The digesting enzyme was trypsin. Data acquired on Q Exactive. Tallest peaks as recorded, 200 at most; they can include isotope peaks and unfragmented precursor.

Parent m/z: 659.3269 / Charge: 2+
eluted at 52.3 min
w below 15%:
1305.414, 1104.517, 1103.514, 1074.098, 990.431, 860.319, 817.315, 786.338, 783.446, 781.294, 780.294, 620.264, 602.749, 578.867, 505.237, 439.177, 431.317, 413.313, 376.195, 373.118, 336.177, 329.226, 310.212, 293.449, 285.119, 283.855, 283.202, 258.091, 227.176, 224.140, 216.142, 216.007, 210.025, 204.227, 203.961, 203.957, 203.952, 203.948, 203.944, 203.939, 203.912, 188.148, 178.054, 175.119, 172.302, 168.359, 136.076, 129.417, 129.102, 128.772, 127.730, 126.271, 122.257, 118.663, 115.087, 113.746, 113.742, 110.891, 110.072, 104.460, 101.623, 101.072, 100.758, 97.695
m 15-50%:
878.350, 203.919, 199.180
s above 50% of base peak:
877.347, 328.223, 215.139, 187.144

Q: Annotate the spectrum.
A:
175.119: y1 +R
376.195: y3 +NS
505.237: y4 +E
620.264: y5 +D
780.294: y6 +C(cam)
877.347: y7 +P
439.177: y7++
990.431: y8 +I
1103.514: y9 +L
215.139: b2 +TI
328.223: b3 +L
860.319: y7-NH3
310.212: b3-H2O
187.144: a2
199.180: IL-CO internal
227.176: IL internal
258.091: PC(cam) internal
373.118: PC(cam)D internal
188.148: a2 13C
216.142: b2 13C
329.226: b3 13C
781.294: y6 13C
878.350: y7 13C
1104.517: y9 13C

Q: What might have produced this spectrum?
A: TILIPC(cam)DENSR
Match probability: 99%
Lower-ranked matches: -

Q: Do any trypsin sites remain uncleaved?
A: Missed sites: 0.

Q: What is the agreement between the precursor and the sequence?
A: m/z (calc) = 659.3270; error = -0.2 ppm.

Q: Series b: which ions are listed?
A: b2 and b3.

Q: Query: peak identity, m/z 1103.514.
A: m/z 1103.514 is due to y9, that is, the last 9 residues (LIPCDENSR), charge 1+.